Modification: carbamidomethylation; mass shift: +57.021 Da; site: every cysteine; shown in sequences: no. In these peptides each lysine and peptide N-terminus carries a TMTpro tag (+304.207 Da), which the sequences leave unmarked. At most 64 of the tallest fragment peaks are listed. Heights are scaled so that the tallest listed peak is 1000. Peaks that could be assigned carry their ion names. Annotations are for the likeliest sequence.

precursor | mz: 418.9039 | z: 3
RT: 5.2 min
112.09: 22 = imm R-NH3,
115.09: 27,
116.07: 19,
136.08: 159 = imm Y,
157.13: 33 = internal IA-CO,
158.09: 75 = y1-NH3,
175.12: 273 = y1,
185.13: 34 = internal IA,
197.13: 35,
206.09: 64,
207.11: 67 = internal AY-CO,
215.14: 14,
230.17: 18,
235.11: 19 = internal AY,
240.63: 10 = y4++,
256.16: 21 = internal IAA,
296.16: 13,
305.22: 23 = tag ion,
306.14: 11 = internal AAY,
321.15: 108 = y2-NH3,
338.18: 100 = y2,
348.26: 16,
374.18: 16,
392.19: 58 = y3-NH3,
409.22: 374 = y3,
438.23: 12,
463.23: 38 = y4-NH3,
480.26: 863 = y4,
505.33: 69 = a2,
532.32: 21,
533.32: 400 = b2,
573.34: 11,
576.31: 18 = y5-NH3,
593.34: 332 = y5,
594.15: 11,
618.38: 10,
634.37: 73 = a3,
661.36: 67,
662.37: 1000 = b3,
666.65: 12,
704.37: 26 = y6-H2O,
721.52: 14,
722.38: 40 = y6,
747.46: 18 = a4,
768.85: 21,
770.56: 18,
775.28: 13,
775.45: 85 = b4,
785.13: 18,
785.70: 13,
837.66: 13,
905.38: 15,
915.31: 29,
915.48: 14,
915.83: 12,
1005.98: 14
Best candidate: DIEIAAYR
Certainty: 99%
Competing matches: n/a
Mods: only the fixed ones | Elemental formula: C50[13C]7H92N12[15N]2O17 | Error: -3.3 ppm | Share of listed intensity explained: 89% | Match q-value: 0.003 | Measured neutral mass: 1253.690 Da | Termini: one end was not made by the enzyme | Order not fixed by the main ion series: D1-I2

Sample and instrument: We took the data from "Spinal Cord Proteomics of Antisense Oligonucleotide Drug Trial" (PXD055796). The origin of the sample is Homo sapiens. Peptides were produced with trypsin as the protease. The mass spectrometer used was Orbitrap Astral, with HCD as the fragmentation method.